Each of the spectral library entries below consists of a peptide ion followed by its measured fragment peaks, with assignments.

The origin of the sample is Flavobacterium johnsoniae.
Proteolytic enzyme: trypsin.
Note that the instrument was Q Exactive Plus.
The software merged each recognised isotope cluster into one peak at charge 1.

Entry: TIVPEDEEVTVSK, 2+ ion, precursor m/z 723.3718
102.0554 ... 28 <immonium E>
129.1024 ... 39 <y1-H2O>
130.0864 ... 11 <y1-NH3>
136.0764 ... 23
141.0659 ... 12
143.1179 ... 12
147.1127 ... 33 <y1>
159.0767 ... 30
170.0454 ... 27
175.1189 ... 57
181.0970 ... 24
187.0715 ... 127
187.1442 ... 425 <a2>
199.1077 ... 45 <PE-CO internal>
201.1234 ... 11 <VT internal>
209.0921 ... 56 <PE-H2O internal>
215.1393 ... 491 <b2>
226.0825 ... 13
227.1023 ... 43 <PE internal>
234.1441 ... 31 <y2>
238.1190 ... 11
244.0940 ... 69
288.2020 ... 13
314.2054 ... 28 <b3>
342.1271 ... 18 <PED internal>
367.1621 ... 12
434.2600 ... 44 <y4>
451.2635 ... 12
452.1779 ... 20
471.1687 ... 20 <PEDE internal>
533.3236 ... 21 <y5>
552.3156 ... 58
557.7647 ... 19 <y10-H2O 2+>
600.2105 ... 27 <PEDEE internal>
600.7910 ... 17
604.2303 ... 12
616.3068 ... 47 <y11 2+>
652.1253 ... 12
681.2701 ... 12
699.2813 ... 46 <PEDEEV internal>
715.3763 ... 101
734.3724 ... 12
782.3149 ... 32
786.4112 ... 112
791.4194 ... 19 <y7>
800.3322 ... 28
881.3893 ... 40
887.4592 ... 146
899.4055 ... 13
906.4360 ... 64 <y8>
936.4393 ... 12
938.4825 ... 14
974.4927 ... 48
1031.5201 ... 258
1035.4792 ... 52 <y9>
1114.5107 ... 14 <y10-H2O>
1132.5376 ... 999 <y10>
1217.5732 ... 53
1231.5978 ... 42 <y11>
1232.5845 ... 21
Confidence: very high